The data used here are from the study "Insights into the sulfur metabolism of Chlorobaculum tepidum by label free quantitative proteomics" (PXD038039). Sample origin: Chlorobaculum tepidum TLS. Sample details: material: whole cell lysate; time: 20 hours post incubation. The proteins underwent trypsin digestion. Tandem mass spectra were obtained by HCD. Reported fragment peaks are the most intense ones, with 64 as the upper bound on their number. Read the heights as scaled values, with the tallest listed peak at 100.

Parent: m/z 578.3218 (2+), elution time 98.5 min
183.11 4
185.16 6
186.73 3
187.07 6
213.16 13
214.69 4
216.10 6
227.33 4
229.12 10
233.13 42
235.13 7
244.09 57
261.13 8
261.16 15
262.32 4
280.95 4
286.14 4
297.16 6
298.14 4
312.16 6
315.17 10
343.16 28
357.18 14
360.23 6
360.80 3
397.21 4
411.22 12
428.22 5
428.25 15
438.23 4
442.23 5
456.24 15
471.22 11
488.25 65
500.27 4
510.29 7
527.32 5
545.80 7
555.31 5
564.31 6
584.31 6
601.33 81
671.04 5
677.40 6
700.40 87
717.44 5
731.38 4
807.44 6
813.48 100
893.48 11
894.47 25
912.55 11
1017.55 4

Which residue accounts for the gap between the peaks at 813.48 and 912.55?
Here the gap is 99.07, a match for valine (V) with its residue mass of 99.07.

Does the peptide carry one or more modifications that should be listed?
No, there is none to report.

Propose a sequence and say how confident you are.
GGEVLVLPSER (confidence 99%)

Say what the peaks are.
y4	488.25
y5 +L	601.33
y6 +V	700.40
y7 +L	813.48
y8 +V	912.55
b3 +GGE	244.09
b4 +V	343.16
b5 +L	456.24
b6 +V	555.31
y4-NH3	471.22
y5-NH3	584.31
b5-H2O	438.23
a3	216.10
a4	315.17
a5	428.25
a6	527.32
VL-CO internal	185.16
GE internal	187.07
VL internal	213.16
EV internal	229.12
GEV internal	286.14
Probably mixed in: M[+15.9949]ISELGFVNK [z=2] - b2 261.13, y2 261.16, y3 360.23, y5 564.31, y6 677.40, y8 893.48